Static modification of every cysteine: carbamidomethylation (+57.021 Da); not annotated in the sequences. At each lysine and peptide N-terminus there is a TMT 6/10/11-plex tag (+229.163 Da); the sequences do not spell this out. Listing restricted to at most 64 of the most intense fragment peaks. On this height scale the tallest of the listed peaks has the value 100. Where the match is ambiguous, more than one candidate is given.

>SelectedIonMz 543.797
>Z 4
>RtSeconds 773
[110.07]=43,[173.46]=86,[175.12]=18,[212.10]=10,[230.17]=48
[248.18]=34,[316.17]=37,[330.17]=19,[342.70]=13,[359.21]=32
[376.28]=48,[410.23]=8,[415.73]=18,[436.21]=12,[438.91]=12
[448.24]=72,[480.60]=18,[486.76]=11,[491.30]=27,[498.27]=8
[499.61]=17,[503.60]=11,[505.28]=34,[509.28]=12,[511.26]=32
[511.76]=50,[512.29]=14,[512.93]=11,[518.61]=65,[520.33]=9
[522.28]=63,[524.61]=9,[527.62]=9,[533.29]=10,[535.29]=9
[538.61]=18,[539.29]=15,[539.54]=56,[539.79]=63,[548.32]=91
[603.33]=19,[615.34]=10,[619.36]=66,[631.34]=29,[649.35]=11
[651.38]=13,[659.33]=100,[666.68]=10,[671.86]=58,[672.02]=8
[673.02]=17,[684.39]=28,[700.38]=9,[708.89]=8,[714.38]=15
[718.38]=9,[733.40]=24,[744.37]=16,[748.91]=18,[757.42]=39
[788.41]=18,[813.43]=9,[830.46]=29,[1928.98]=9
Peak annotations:
mz,ion
376.28,y1
491.30,y2
548.32,y3
619.36,y4
733.40,y5
830.46,y6
415.73,y6 2+
651.38,y8 2+
708.89,y9 2+
757.42,y10 2+
505.28,y10 3+
359.21,b1
522.28,b2
659.33,b3
330.17,b3 2+
436.21,b5 2+
410.23,b6 3+
671.86,b7 2+
448.24,b7 3+
480.60,b8 3+
518.61,b9 3+
813.43,y6-NH3
700.38,y9-NH3 2+
748.91,y10-NH3 2+
631.34,a3
539.29,prec-H2O 4+
539.54,prec-NH3 4+
212.10,int NP
684.39,int PDKN
110.07,imm H
230.17,whole tag
539.79,prec-NH3 4+ M+1
Top hit: EYHPDKNPNAGDK
Chance of being right: 0.99
Could also be: none
Formula: C87[13C]12H153N22[15N]3O29; Backbone bonds with an ion: 12 of 12; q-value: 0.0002; Protein match: DnaJ homolog subfamily A member 2 (DNAJA2, O60884); Protein positions: 34-46; Taxon: Homo sapiens

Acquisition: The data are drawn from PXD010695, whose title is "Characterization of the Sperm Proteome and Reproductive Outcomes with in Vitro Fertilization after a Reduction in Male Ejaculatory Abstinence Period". Sample source (organism): Homo sapiens. Sample details: material: sperm from semen; clinical group: normal. The proteins had been digested by trypsin. Instrument: Orbitrap Fusion, HCD.